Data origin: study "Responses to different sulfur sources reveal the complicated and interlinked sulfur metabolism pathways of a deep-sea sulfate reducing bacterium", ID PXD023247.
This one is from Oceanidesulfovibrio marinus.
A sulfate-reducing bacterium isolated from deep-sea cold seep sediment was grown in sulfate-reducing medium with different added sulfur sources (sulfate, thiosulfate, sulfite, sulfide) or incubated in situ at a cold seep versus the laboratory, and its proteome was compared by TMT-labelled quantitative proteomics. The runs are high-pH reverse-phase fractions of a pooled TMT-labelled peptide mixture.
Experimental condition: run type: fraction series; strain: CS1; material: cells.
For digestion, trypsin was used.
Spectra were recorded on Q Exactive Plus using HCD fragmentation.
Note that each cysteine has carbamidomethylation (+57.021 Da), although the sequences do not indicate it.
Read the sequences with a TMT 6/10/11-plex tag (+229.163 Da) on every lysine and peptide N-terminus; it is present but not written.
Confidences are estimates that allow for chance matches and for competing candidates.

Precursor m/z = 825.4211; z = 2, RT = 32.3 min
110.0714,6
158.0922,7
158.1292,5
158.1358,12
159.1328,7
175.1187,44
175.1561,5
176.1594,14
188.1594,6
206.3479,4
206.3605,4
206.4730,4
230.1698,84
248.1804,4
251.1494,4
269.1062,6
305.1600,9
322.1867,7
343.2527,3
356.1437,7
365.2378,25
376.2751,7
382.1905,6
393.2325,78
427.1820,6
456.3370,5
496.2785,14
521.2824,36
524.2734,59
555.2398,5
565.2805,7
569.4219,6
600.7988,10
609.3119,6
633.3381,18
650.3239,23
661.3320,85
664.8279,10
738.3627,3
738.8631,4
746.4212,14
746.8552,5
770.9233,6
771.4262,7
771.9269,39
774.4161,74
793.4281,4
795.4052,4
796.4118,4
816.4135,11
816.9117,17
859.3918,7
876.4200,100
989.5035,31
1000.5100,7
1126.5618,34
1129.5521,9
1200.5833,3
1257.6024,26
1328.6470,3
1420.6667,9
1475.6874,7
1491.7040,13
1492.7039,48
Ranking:
* YMHLPEEAQFR (high, 99%)
Modifications: only the fixed ones
Chemical formula: C72[13C]4H113N18[15N]O20S
Calculated mass: 1648.8235 Da
Precursor mass error: +2.5 ppm
Explained intensity: 79%
Cleavages seen: 9 of 10
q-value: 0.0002
Observed mass: 1648.828 Da
Order taken from the database: P5-E6
Peak identities: 110.0714 imm. H; 158.0922 y1-NH3; 175.1187 y1; 230.1698 intact tag; 251.1494 internal HL; 269.1062 internal MH; 305.1600 y2-NH3; 322.1867 y2; 356.1437 internal PEE; 365.2378 a1; 382.1905 internal MHL; 393.2325 b1; 427.1820 internal PEEA; 496.2785 a2; 521.2824 y4; 524.2734 b2; 555.2398 internal PEEAQ; 565.2805 b7++; 600.7988 b8++; 633.3381 a3; 650.3239 y5; 661.3320 b3; 664.8279 b9++; 738.3627 b10++; 738.8631 b10++ iso1; 746.4212 a4; 774.4161 b4; 816.4135 precursor-H2O++; 816.9117 precursor-NH3++; 859.3918 y7-NH3; 876.4200 y7; 989.5035 y8; 1000.5100 b6; 1126.5618 y9; 1129.5521 b7; 1200.5833 b8; 1257.6024 y10; 1328.6470 b9